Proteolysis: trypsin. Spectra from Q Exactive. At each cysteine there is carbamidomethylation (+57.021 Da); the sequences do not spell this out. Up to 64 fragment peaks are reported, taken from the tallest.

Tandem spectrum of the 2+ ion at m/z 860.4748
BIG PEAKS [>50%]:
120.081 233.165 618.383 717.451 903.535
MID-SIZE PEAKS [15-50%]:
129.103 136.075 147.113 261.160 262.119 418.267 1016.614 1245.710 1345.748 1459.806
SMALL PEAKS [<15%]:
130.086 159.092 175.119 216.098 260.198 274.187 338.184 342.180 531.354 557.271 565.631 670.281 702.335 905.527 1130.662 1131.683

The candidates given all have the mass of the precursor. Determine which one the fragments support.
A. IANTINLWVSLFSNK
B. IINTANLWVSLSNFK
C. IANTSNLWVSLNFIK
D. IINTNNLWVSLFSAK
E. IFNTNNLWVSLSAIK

Candidate E: IFNTNNLWVSLSAIK. In terms of matched b and y ions, the counts are 3 for A, 1 for B, 2 for C, 1 for D and 12 for E.

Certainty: 99%
Labelled peaks: y1 +K (147.113), y2 +I (260.198), y4 +SA (418.267), y5 +L (531.354), y6 +S (618.383), y7 +V (717.451), y8 +W (903.535), y9 +L (1016.614), y10 +N (1130.662), y12 +TN (1345.748), y13 +N (1459.806), b2 +IF (261.160), y1-H2O (129.103), y1-NH3 (130.086), a2 (233.165), internal NT (216.098), internal FN (262.119), internal NNL (342.180), Imm-F (120.081), Imm-W (159.092)